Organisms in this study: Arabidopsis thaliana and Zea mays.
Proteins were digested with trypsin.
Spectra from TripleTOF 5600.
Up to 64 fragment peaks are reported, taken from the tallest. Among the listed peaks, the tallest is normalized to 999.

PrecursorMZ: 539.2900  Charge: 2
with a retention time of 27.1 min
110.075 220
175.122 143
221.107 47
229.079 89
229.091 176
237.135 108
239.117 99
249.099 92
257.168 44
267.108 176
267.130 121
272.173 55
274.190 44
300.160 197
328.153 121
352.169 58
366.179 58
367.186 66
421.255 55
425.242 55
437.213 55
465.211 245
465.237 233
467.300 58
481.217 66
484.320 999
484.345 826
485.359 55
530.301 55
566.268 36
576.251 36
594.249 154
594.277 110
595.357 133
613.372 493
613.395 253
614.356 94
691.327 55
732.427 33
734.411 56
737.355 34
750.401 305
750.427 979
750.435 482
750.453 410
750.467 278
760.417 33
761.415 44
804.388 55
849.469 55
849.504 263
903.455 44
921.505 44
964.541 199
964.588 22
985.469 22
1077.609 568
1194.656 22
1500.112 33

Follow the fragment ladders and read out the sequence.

The precursor ion (m/z 539.2900, charge 2+) has a neutral mass of 1076.565 Da.

y ladder from the C-terminus, baseline water + proton = 19.018:
y1 175.122: +156.104 = R
y2 274.190: +99.068 = V
y4 484.320: +210.130 = possibly L/I + P
y5 613.372: +129.052 = E
y6 750.427: +137.055 = H
y7 849.504: +99.077 = V
y8 964.541: +115.037 = D
Whole peptide (MH+) minus the last y ion: 113.03 = A with the terminal +42.01

Starting from a proton (1.007), the b series reads from the N-terminus:
b2 229.079: +228.072 = a mass that would fit N + N
b3 328.153: +99.074 = V
b4 465.211: +137.058 = H
b5 594.249: +129.038 = E
b7 804.388: +210.139 = possibly L/I + P
b8 903.455: +99.067 = V
Step from the final b ion to the whole peptide (MH+ - H2O): 156.11 = R

Sequence with mass gaps: [+42.0106]-ADVHE<gap 210.139>VR.

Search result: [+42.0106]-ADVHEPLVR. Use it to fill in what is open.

210.139 = PL (calculated 210.137)
Total: 1076.561 Da calculated, 1076.565 Da from the precursor.

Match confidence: confident, 99%
Labelled peaks:
y1: 175.122
y2: 274.190
y4: 484.320
y5: 613.372
y6: 750.427
y7: 849.504
y7 2+: 425.242
y8: 964.541
b2: 229.079
b3: 328.153
b4: 465.211
b5: 594.249
b6: 691.327
b7: 804.388
b8: 903.455
y2-NH3: 257.168
y4-NH3: 467.300
y5-H2O: 595.357
y6-H2O: 732.427
b5-H2O: 576.251
a3: 300.160
a4: 437.213
a5: 566.268
precursor-H2O 2+: 530.301
VH internal: 237.135
HE-CO internal: 239.117
HE-H2O internal: 249.099
HE internal: 267.108
VHE internal: 366.179